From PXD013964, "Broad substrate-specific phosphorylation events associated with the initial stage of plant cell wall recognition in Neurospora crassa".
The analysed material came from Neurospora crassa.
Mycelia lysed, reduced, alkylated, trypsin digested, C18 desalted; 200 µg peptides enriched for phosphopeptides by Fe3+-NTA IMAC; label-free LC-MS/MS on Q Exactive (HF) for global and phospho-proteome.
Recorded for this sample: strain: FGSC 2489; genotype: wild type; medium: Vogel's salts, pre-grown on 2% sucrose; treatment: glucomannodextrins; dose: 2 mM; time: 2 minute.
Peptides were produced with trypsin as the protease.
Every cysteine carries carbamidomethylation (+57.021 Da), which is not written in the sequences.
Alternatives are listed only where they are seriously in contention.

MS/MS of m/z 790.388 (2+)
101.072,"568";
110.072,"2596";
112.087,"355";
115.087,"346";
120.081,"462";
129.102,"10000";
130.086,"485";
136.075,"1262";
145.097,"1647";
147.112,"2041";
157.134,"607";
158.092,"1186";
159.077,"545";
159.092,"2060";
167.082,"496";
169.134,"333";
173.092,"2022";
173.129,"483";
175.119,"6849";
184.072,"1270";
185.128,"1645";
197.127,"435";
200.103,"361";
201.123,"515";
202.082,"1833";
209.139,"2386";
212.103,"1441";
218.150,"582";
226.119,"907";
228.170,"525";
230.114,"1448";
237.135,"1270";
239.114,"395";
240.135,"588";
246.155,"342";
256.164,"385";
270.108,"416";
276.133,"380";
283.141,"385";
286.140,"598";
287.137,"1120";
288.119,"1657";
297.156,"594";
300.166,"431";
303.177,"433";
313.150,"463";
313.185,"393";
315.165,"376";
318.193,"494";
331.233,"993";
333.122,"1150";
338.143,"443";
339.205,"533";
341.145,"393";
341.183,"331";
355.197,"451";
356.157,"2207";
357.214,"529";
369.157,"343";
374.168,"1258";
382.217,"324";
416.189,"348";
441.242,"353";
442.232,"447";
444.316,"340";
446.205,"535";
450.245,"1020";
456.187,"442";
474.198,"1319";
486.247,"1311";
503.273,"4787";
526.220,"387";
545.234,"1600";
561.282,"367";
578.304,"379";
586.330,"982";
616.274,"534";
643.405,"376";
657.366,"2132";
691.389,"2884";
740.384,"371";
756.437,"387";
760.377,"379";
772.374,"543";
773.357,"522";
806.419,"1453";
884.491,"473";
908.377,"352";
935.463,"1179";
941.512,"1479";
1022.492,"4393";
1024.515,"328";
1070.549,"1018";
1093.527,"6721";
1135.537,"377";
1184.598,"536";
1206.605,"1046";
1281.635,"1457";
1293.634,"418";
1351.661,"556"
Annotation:
  175.119 y1
  1093.527 y9
  1022.492 y8
  691.389 y5
  356.157 b4-H2O
  173.092 b2
  288.119 internal ASE
  145.097 a2
  806.419 y6
  374.168 b4
  158.092 y1-NH3
  935.463 y7
  287.137 b3
  1206.605 y10
  450.245 y3
  297.156 internal NSI-H2O
  101.072 imm(Q)
  120.081 imm(F)
  303.177 y2
  1293.634 y11
  270.108 b3-NH3
  578.304 y4
  315.165 internal NSI
  561.282 y4-NH3
  112.087 imm(R-NH3)
Proposed peptide: TANSIASEDLQFQR
Confidence: 99%
Lower-ranked matches: none
PTMs: none
Chemical formula: C66H106N20O25
Calculated monoisotopic mass: 1578.7638 Da
Share of listed intensity explained: 37%
Cleavages seen: 12 of 13
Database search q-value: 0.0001
Protein: Exosome complex exonuclease Rrp6 (NCU02256, Q7S5A8)
Location: 24-37
Species: Neurospora crassa